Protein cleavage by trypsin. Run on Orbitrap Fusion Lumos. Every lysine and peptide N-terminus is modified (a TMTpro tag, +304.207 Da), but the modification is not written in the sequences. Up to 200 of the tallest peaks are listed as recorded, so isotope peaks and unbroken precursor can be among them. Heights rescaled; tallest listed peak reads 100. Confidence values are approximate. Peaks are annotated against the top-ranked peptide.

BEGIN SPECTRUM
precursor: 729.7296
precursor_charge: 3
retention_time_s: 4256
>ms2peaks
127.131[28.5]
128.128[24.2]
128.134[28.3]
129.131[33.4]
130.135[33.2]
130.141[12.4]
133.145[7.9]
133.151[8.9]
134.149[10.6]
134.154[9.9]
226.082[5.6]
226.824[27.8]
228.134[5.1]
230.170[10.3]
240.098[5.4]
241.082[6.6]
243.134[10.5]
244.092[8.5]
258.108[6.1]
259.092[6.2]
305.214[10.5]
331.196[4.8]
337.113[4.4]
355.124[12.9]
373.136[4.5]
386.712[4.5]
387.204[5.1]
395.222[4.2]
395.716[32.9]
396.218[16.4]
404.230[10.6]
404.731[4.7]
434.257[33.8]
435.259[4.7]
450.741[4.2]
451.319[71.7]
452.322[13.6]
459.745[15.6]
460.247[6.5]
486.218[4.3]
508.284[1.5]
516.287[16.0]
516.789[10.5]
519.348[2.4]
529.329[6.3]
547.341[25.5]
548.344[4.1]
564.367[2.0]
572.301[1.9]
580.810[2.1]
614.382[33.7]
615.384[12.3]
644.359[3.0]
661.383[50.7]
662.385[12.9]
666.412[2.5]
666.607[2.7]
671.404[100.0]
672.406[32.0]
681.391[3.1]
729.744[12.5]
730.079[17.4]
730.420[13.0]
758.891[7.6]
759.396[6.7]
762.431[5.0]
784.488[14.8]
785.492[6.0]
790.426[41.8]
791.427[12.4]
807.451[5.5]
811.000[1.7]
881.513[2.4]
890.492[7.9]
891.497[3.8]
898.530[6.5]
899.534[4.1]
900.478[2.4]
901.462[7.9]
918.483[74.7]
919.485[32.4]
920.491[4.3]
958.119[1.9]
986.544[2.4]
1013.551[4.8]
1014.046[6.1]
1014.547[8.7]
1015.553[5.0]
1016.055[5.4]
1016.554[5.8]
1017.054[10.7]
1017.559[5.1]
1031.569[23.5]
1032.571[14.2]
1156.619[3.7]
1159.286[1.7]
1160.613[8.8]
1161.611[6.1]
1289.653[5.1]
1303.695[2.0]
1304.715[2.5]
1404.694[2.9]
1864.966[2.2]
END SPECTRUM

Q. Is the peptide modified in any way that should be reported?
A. Modifications to report: none.

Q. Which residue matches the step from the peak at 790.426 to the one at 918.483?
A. The gap equals 128.057 and corresponds to glutamine (Q), which has a residue mass of 128.059.

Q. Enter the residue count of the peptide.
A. It contains 13 residues.

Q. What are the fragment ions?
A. 451.319 = y1 +K; 614.382 = y2 +Y; 671.404 = y3 +G; 784.488 = y4 +L; 898.530 = y5 +N; 1156.619 = y7 +EE; 434.257 = b1 +E; 547.341 = b2 +L; 661.383 = b3 +N; 790.426 = b4 +E; 918.483 = b5 +Q; 1031.569 = b6 +L; 1160.613 = b7 +E; 1289.653 = b8 +E; 881.513 = y5-NH3; 529.329 = b2-H2O; 644.359 = b3-NH3; 900.478 = b5-H2O; 901.462 = b5-NH3; 1013.551 = b6-H2O; 1014.547 = b6-NH3; 519.348 = a2; 762.431 = a4; 890.492 = a5; 226.082 = internal NE-H2O; 228.134 = internal LN; 240.098 = internal EQ-H2O; 241.082 = internal EE-H2O; 243.134 = internal LE; 244.092 = internal NE; 258.108 = internal EQ; 259.092 = internal EE; 355.124 = internal EEN-H2O; 373.136 = internal EEN; 486.218 = internal LEEN; 305.214 = cleaved tag; 127.131 = reporter; 128.128 = reporter; 128.134 = reporter; 129.131 = reporter; 130.135 = reporter; 130.141 = reporter; 133.145 = reporter; 133.151 = reporter; 134.149 = reporter; 134.154 = reporter; 435.259 = b1 isotope; 452.322 = y1 isotope; 548.344 = b2 isotope; 615.384 = y2 isotope; 662.385 = b3 isotope; 672.406 = y3 isotope; 785.492 = y4 isotope; 791.427 = b4 isotope; 891.497 = a5 isotope; 899.534 = y5 isotope; 919.485 = b5 isotope; 920.491 = b5 2nd isotope; 1015.553 = b6-NH3 isotope; 1016.554 = b6-NH3 2nd isotope; 1017.559 = b6-NH3 3rd isotope; 1032.571 = b6 isotope; 1161.611 = b7 isotope

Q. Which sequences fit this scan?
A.
- ELNEQLEENLGYK (confidence 0.99)

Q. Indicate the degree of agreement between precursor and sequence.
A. m/z (calc) = 729.7311; error = -2.1 ppm.

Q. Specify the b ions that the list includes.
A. b1, b2, b3, b4, b5, b6, b7 and b8.

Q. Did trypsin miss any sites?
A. Zero.